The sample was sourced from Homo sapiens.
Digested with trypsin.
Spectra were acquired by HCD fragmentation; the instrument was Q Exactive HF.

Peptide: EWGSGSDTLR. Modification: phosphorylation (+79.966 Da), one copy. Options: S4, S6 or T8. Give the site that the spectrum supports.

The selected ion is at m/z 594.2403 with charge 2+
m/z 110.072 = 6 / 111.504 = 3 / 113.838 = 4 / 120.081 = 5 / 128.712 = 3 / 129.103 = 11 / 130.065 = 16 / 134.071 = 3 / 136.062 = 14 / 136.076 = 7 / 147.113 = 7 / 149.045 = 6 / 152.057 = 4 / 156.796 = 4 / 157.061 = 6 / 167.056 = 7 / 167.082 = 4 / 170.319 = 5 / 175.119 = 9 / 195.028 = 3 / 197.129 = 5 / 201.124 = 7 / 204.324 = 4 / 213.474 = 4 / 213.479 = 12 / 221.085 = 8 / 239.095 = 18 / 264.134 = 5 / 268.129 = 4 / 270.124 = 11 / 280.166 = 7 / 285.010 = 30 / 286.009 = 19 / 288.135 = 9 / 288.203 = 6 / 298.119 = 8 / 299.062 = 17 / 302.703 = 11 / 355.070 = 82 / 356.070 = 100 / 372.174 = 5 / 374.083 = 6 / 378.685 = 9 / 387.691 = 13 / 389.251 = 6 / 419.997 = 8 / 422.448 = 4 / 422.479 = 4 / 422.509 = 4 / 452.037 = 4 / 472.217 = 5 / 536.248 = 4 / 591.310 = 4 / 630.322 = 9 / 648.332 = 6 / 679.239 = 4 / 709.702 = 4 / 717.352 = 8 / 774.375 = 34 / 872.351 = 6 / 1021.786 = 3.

Site: S4. Peptide: EWGS[Phospho]GSDTLR. It is S4, and not S6, that fits y5 at 591.310 and y6 at 648.332. Fits S4, not T8: y3 at 389.251, y5 at 591.310 and y6 at 648.332.

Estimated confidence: 99%
Assigned peaks: 774.38 y8-H3PO4, 387.69 y8-H3PO4^2, 288.14 a2, 630.32 y6-H2O, 175.12 y1, 298.12 b2-H2O, 717.35 y7-H3PO4, 389.25 y3, 872.35 y8, 648.33 y6, 288.20 y2, 591.31 y5